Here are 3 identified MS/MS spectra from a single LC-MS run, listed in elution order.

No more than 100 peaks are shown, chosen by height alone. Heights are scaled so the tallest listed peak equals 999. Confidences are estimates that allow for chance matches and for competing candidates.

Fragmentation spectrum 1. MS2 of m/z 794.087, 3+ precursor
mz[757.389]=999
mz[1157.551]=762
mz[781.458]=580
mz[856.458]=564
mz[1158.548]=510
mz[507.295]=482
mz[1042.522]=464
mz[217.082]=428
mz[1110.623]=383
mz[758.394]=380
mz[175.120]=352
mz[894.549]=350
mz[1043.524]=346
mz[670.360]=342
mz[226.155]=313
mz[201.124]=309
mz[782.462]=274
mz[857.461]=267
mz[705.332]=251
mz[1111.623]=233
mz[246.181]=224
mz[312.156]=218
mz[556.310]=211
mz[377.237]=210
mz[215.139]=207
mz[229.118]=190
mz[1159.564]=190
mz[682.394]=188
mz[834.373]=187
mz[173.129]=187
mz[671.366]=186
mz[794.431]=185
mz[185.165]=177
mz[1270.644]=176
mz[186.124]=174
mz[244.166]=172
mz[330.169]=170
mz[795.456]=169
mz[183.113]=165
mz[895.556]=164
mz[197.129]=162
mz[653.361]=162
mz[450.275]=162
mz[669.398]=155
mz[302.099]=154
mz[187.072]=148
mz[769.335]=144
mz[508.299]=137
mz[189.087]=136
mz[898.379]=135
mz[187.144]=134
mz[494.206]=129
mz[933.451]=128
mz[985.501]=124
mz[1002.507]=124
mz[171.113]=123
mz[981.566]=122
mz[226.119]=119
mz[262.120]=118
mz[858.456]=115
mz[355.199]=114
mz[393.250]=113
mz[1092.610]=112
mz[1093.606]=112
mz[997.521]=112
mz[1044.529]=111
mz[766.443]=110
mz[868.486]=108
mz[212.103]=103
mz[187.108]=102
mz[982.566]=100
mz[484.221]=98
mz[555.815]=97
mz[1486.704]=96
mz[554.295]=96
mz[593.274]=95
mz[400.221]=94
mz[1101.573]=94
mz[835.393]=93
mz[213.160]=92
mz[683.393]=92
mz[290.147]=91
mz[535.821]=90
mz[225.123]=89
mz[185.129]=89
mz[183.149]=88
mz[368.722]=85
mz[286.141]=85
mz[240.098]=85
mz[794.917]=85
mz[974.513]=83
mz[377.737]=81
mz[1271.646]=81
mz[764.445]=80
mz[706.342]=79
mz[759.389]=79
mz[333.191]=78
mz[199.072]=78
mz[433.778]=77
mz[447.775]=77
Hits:
* KPKEQAVISEIDGEVSYGGFVK, probability 99%
Mods: none; Protein's organism: Nitrospira moscoviensis
Ions assigned: y(2) = 246.181 | y(3) = 393.250 | y(3)²⁺ = 197.129 | y(4) = 450.275 | y(5) = 507.295 | y(6) = 670.360 | y(7) = 757.389 | y(8) = 856.458 | y(9) = 985.501 | y(10) = 1042.522 | y(11) = 1157.551 | y(12) = 1270.644 | y(14) = 1486.704 | b(2) = 226.155 | b(6) = 682.394 | b(7) = 781.458 | b(8) = 894.549 | b(8)²⁺ = 447.775 | b(9) = 981.566 | b(10) = 1110.623 | b(10)²⁺ = 555.815 | b(6)-NH3²⁺ = 333.191 | b(7)-NH3 = 764.445 | b(10)-H2O = 1092.610 | internal AV = 171.113 | internal IS-CO = 173.129 | internal IS-H2O = 183.113 | internal VI-CO = 185.165 | internal GE = 187.072 | internal VS = 187.108 | internal SE-CO = 189.087 | internal SE-H2O = 199.072 | internal IS = 201.124 | internal VI = 213.160 | internal SE = 217.082 | internal ID = 229.118 | internal GGF = 262.120 | internal IDG = 286.141 | internal DGE = 302.099 | internal ISE-H2O = 312.156 | internal ISE = 330.169 | internal PKE = 355.199 | internal PKEQA = 554.295 | internal PKEQAV = 653.361 | y(5) iso1 = 508.299 | y(6) iso1 = 671.366 | b(6) iso1 = 683.393 | y(7) iso1 = 758.394 | b(7) iso1 = 782.462 | y(8) iso1 = 857.461 | b(8) iso1 = 895.556 | b(9) iso1 = 982.566 | y(10) iso1 = 1043.524 | y(10) iso2 = 1044.529 | b(10)-H2O iso1 = 1093.606 | b(10) iso1 = 1111.623 | y(11) iso1 = 1158.548 | y(12) iso1 = 1271.646

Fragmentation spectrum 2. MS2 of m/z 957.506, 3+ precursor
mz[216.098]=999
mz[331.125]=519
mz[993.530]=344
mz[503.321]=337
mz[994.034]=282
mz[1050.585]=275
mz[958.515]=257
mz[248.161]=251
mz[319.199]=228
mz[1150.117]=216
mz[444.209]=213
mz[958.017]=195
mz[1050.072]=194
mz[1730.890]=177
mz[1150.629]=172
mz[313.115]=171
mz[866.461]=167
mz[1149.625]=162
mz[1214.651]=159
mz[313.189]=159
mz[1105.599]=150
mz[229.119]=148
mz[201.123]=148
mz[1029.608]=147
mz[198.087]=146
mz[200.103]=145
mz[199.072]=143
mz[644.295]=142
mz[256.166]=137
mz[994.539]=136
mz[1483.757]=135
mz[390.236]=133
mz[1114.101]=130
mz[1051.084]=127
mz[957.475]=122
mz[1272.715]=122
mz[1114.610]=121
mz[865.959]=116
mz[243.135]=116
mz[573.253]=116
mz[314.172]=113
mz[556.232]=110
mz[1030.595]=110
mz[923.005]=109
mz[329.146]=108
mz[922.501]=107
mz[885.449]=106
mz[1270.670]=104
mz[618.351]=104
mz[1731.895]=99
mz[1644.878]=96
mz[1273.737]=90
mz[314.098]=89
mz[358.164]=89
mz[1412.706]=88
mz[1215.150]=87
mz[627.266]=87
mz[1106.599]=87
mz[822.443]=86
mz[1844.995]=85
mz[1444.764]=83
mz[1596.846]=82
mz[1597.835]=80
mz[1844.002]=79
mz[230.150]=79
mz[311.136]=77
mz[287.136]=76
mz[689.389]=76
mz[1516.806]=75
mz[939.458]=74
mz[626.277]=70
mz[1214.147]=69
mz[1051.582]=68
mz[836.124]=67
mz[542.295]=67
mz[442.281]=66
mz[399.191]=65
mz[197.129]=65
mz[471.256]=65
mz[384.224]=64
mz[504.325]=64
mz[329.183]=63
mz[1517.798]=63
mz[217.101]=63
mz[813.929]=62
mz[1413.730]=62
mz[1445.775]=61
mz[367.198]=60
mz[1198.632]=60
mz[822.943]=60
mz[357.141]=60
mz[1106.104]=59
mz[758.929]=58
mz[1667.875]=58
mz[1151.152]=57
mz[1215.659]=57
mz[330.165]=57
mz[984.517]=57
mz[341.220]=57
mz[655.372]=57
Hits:
* NTDLEAQLAALSGAAGDKDRLAADLAATK, probability 99%
Mods: none; Protein's organism: Nitrospira moscoviensis
Ions assigned: y(2) = 248.161 | y(3) = 319.199 | y(4) = 390.236 | y(5) = 503.321 | y(6) = 618.351 | y(7) = 689.389 | y(10) = 1029.608 | y(12) = 1272.715 | y(14) = 1444.764 | y(17)²⁺ = 822.443 | y(18) = 1730.890 | y(18)²⁺ = 865.959 | y(19) = 1844.002 | y(19)²⁺ = 922.501 | y(21)²⁺ = 993.530 | y(22)²⁺ = 1050.072 | y(23)²⁺ = 1114.101 | y(24)²⁺ = 1149.625 | y(25)²⁺ = 1214.147 | y(26)²⁺ = 1270.670 | b(2) = 216.098 | b(3) = 331.125 | b(4) = 444.209 | b(5) = 573.253 | b(6) = 644.295 | b(8) = 885.449 | b(16) = 1483.757 | y(2)-H2O = 230.150 | y(17)-NH3²⁺ = 813.929 | y(21)-H2O²⁺ = 984.517 | y(23)-NH3²⁺ = 1105.599 | b(2)-H2O = 198.087 | b(2)-NH3 = 199.072 | b(3)-H2O = 313.115 | b(3)-NH3 = 314.098 | b(5)-NH3 = 556.232 | b(6)-H2O = 626.277 | b(6)-NH3 = 627.266 | b(9)-NH3 = 939.458 | internal AQ = 200.103 | internal LS = 201.123 | internal DL = 229.119 | internal LE = 243.135 | internal LAA = 256.166 | internal SGAA = 287.136 | internal EAQ-H2O = 311.136 | internal AQL = 313.189 | internal LEA = 314.172 | internal EAQ = 329.146 | internal ALSG = 329.183 | internal TDL = 330.165 | internal DLE = 358.164 | internal AQLA = 384.224 | b(2) iso1 = 217.101 | y(5) iso1 = 504.325 | y(17)²⁺ iso1 = 822.943 | y(18)²⁺ iso1 = 866.461 | y(19)²⁺ iso1 = 923.005 | y(21)²⁺ iso1 = 994.034 | y(21)²⁺ iso2 = 994.539 | y(23)-NH3²⁺ iso1 = 1106.104 | y(23)-NH3²⁺ iso2 = 1106.599 | y(23)²⁺ iso1 = 1114.610 | y(24)²⁺ iso1 = 1150.117 | y(24)²⁺ iso2 = 1150.629 | y(25)²⁺ iso1 = 1214.651 | y(25)²⁺ iso2 = 1215.150 | y(25)²⁺ iso3 = 1215.659 | y(14) iso1 = 1445.775 | y(18) iso1 = 1731.895 | y(19) iso1 = 1844.995

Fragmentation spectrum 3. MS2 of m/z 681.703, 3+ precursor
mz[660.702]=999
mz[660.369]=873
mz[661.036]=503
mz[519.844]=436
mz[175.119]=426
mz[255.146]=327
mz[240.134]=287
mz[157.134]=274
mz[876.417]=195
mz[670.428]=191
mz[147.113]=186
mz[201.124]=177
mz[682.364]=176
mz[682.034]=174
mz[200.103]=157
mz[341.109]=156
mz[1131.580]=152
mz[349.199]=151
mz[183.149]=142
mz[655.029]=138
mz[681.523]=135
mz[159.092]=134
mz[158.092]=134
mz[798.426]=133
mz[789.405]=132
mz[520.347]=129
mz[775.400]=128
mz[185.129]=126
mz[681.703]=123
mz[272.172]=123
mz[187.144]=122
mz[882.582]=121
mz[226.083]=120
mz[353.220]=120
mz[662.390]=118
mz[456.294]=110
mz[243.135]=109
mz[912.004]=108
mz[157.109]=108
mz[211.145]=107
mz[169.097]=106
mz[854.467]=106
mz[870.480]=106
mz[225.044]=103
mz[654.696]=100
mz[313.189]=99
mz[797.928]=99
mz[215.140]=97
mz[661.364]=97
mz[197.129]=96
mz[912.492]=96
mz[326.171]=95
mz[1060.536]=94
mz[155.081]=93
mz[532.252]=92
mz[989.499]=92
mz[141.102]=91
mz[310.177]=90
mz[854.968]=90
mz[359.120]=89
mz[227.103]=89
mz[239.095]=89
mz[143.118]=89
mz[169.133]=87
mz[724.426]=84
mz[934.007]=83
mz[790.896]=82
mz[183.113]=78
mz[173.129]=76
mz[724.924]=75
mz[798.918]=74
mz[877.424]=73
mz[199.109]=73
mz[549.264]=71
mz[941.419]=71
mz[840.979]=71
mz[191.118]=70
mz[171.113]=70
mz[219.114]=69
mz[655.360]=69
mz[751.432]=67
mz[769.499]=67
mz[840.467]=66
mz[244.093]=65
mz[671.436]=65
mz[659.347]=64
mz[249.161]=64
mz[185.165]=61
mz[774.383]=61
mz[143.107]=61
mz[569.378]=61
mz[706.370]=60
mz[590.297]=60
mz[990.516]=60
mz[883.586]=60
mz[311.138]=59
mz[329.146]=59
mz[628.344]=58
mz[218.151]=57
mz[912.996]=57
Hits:
* RM[Oxidation]YEFFDRLVTLALPR, probability 99%
Mods: oxidation on M2; Protein's organism: Nitrospira moscoviensis
Ions assigned: y(1) = 175.119 | y(2) = 272.172 | y(4) = 456.294 | y(5) = 569.378 | y(6) = 670.428 | y(7) = 769.499 | y(8) = 882.582 | y(9)²⁺ = 519.844 | y(12)²⁺ = 724.426 | y(14)²⁺ = 870.480 | y(1)-H2O = 157.109 | y(1)-NH3 = 158.092 | y(2)-NH3 = 255.146 | b(4)-CH4SO = 532.252 | b(7)-CH4SO = 941.419 | precursor-CH4SO³⁺ = 660.369 | precursor³⁺ = 681.703 | y(9)²⁺ iso1 = 520.347 | precursor-CH4SO³⁺ iso1 = 660.702 | precursor-CH4SO³⁺ iso2 = 661.036 | y(6) iso1 = 671.436 | precursor³⁺ iso1 = 682.034 | precursor³⁺ iso2 = 682.364 | y(12)²⁺ iso1 = 724.924 | y(8) iso1 = 883.586

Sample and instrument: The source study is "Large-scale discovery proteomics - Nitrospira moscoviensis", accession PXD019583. This one is from Nitrospira moscoviensis. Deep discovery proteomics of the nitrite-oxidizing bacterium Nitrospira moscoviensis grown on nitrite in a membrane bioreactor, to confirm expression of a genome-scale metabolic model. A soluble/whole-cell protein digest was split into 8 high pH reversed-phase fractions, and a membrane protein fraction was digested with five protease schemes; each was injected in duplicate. Protease used: trypsin. For these measurements the instrument was Q Exactive.